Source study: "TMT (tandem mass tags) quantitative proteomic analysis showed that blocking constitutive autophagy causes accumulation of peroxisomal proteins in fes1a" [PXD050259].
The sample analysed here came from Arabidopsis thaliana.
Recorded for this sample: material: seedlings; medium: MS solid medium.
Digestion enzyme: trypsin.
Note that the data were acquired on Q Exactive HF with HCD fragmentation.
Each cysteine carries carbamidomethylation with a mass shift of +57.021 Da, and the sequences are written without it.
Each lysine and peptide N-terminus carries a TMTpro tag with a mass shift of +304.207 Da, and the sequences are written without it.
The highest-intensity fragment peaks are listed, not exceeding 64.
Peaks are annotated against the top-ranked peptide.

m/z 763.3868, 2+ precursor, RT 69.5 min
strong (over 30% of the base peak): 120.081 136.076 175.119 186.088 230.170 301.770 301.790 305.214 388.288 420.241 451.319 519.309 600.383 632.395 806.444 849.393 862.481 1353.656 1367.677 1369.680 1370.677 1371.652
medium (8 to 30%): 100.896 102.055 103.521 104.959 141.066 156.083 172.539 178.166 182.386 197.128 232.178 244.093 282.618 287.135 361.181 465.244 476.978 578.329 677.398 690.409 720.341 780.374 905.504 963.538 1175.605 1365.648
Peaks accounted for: 175.119 = y1 +R; 361.181 = y3 +GE; 720.341 = y6 +VME; 849.393 = y7 +E; 465.244 = b1 +C; 578.329 = b2 +I; 677.398 = b3 +V; 806.444 = b4 +E; 905.504 = b5 +V; 287.135 = y2-NH3; 102.055 = imm. E; 305.214 = intact tag
Candidate peptides:
1. CIVEVMEGER (confidence 99%)
Modifications: only the fixed ones | Chemical formula: C57[13C]7H109N15[15N]2O21S2 | Monoisotopic mass: 1524.7601 Da | Explained intensity: 23% | Cleavages seen: 7 of 9 | Observed mass: 1524.759 Da